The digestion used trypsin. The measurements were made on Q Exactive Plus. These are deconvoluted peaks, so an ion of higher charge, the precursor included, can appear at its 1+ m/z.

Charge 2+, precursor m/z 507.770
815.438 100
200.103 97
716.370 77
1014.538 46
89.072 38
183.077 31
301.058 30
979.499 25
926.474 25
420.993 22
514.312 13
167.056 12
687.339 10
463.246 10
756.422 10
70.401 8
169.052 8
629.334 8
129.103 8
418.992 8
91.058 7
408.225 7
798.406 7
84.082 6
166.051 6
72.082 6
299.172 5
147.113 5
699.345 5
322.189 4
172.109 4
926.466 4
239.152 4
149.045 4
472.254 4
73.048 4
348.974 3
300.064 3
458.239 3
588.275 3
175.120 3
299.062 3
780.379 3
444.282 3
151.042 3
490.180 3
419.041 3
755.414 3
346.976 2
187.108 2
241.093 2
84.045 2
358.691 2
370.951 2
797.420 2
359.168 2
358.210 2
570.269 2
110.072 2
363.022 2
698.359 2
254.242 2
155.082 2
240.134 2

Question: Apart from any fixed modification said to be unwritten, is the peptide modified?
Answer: None to report.

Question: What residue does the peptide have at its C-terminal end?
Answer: K, that is, lysine.

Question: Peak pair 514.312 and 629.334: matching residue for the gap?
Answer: A difference of 115.022 is observed; it matches aspartate (D), residue mass 115.027.

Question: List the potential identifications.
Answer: AQVSDRPNK
Confidence: 99%

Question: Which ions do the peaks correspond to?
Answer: 815.438 y(7)+; 200.103 b(2)+; 716.370 y(6)+; 1014.538 p+; 183.077 b(2)-NH3+; 514.312 y(4)+; 463.246 y(8)-H2O++; 629.334 y(5)+; 129.103 y(1)-H2O+; 408.225 y(7)++; 798.406 y(7)-NH3+; 84.082 imm(K-NH3); 72.082 imm(V); 299.172 b(3)+; 147.113 y(1)+; 699.345 y(6)-NH3+; 172.109 a(2)+; 926.466 y(8)-NH3+; 472.254 y(8)++; 458.239 internal VSDR; 187.108 internal VS; 84.045 imm(Q-NH3); 358.691 y(6)++; 797.420 y(7)-H2O+; 359.168 internal SDR; 358.210 y(3)+; 698.359 y(6)-H2O+

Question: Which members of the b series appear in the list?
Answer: b2 and b3.